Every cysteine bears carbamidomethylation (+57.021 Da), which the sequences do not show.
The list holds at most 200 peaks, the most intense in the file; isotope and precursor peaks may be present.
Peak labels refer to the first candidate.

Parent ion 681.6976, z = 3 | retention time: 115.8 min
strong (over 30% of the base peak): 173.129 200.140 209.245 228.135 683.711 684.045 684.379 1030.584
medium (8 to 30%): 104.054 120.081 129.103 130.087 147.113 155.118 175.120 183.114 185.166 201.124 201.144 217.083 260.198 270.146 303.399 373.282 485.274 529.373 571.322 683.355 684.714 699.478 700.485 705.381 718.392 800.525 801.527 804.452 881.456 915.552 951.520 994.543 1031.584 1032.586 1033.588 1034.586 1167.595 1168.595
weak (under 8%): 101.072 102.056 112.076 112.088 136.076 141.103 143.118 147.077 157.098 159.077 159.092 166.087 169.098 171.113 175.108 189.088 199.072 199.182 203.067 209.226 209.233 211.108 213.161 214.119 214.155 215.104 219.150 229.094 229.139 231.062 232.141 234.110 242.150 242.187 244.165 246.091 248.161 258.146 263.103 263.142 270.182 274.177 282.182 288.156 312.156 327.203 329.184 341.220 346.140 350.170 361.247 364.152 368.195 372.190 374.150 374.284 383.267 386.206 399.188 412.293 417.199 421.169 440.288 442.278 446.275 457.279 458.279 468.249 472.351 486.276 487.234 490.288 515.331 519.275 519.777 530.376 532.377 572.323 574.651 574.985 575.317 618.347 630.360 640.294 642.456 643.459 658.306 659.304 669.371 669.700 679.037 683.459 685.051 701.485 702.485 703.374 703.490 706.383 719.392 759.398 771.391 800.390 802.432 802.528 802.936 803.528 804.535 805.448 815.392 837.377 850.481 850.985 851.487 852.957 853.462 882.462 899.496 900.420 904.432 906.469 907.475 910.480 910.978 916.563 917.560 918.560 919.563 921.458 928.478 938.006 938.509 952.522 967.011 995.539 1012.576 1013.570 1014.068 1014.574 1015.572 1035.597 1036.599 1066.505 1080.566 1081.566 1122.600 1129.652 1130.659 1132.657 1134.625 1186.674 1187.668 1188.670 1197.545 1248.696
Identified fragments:
m/z 129.103: y1-H2O
m/z 130.087: y1-NH3
m/z 147.113: y1
m/z 200.140: a2
m/z 201.144: a2 13C
m/z 211.108: b2-NH3
m/z 214.119: internal GGV
m/z 228.135: b2
m/z 229.094: internal NGG
m/z 229.139: b2 13C
m/z 242.187: y2-H2O
m/z 258.146: internal TGV
m/z 260.198: y2
m/z 270.182: internal LGV
m/z 312.156: b3-NH3
m/z 327.203: internal GLGV
m/z 329.184: b3
m/z 368.195: b4-H2O
m/z 373.282: y3
m/z 374.284: y3 13C
m/z 383.267: internal LGVL
m/z 386.206: b4
m/z 457.279: a5
m/z 458.279: a5 13C
m/z 468.249: b5-NH3
m/z 472.351: y4
m/z 485.274: b5
m/z 486.276: b5 13C
m/z 529.373: y5
m/z 530.376: y5 13C
m/z 642.456: y6
m/z 643.459: y6 13C
m/z 699.478: y7
m/z 700.485: y7 13C
m/z 701.485: y7 13C2
m/z 771.391: y16-NH3(2+)
m/z 800.390: b8
m/z 800.525: y8
m/z 801.527: y8 13C
m/z 802.528: y8 13C2
m/z 915.552: y9
m/z 916.563: y9 13C
m/z 917.560: y9 13C2
m/z 918.560: y9 13C3
m/z 1012.576: y10-H2O
m/z 1013.570: y10-H2O 13C
m/z 1014.574: y10-H2O 13C2
m/z 1015.572: y10-H2O 13C3
m/z 1030.584: y10
m/z 1031.584: y10 13C
m/z 1032.586: y10 13C2
m/z 1033.588: y10 13C3
m/z 1129.652: y11
m/z 1130.659: y11 13C
m/z 1186.674: y12
m/z 1187.668: y12 13C
m/z 1188.670: y12 13C2
Match: NITGVSNNGGVDDTGLGVLIK
Reliability: 99%
Other contenders: none
Mods: none
Elemental formula: C86H147N25O32
Share of listed intensity explained: 33%
Bonds covered: 17 of 20
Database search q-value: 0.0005
Measured neutral mass: 2042.071 Da

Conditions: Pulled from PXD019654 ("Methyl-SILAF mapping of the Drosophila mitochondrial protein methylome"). The sample was sourced from Drosophila melanogaster. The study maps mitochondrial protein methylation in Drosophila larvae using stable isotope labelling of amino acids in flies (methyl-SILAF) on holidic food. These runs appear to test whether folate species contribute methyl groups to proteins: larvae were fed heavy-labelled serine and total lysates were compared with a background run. The proteins underwent trypsin digestion. Fragmentation: HCD.